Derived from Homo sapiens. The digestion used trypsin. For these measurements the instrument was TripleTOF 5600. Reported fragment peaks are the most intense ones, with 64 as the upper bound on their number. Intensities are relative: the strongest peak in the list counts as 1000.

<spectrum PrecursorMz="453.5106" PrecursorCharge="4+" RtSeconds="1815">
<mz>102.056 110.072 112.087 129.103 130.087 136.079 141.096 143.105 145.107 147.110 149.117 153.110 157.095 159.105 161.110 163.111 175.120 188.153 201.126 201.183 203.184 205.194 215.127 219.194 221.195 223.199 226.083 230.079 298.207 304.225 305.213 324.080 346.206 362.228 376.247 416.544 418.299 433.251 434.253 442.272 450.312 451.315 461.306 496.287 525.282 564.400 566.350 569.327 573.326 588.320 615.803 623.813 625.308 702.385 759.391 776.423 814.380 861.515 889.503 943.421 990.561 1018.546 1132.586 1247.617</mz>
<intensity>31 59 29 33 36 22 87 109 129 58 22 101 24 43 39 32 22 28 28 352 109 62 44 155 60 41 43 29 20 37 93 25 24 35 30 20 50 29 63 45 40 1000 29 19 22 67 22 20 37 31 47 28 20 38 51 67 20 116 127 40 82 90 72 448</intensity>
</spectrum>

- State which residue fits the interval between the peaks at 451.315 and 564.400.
  Taking the difference yields 113.085, in agreement with leucine or isoleucine (L/I), residue mass 113.084.

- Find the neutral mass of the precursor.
  1810.013 Da, calculated as (m/z − 1.00728) × 4.

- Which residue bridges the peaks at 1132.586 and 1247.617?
  Delta = 115.031; match: aspartate (D) (residue mass 115.027).

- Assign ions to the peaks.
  [(451.315, "y1"), (564.400, "y2"), (434.253, "b1"), (776.423, "b4"), (889.503, "b5"), (1018.546, "b6"), (1132.586, "b7"), (1247.617, "b8"), (573.326, "b2-NH3"), (759.391, "b4-NH3"), (615.803, "b8-NH3^2"), (102.056, "imm(E)"), (112.087, "imm(R-NH3)"), (305.213, "tag ion")]

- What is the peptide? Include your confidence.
  [iTRAQ8plex]-EREGLENDLK[iTRAQ8plex]
Conf.: secure, 99%

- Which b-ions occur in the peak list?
  b1, b4, b5, b6, b7 and b8.

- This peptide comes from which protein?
  Programmed cell death 6-interacting protein (PDCD6IP, Q8WUM4), residues 565 to 574.